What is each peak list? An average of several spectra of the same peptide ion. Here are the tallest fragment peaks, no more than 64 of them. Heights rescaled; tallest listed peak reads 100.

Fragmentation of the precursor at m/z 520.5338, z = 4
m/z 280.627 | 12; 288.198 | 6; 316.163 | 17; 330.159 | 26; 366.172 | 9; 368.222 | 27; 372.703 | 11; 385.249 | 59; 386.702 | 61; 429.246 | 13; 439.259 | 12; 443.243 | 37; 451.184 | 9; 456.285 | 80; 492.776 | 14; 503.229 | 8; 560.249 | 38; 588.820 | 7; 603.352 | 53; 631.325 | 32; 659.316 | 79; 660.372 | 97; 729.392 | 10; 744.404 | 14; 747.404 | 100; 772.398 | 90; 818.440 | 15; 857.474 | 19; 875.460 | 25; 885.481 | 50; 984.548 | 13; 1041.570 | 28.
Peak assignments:
ion	m/z
b5(2+)	280.63
y2	288.20
int(FAP)	316.16
b6(2+)	330.16
b3	366.17
y3-17	368.22
y3	385.25
b7(2+)	386.70
int(FAPI)	429.25
y4-17	439.26
b8(2+)	443.24
y4	456.29
b9(2+)	492.78
b4	503.23
b5	560.25
y5	603.35
b12(2+)	631.33
b6	659.32
y6	660.37
y7-18	729.39
a7	744.40
y7	747.40
b7	772.40
y8	818.44
a8	857.47
y9	875.46
b8	885.48
b9	984.55
b10	1041.57
Candidate: HLDHGVLLVGYGASGFAPIR (prob. 99%)
Modifications: none; Theoretical neutral mass: 2078.1061 Da; Source protein: Cysteine proteinase 1 (CCP1, Q10716); Organism: Zea mays

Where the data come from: Organism: Zea mays. Peptides were fragmented with CID.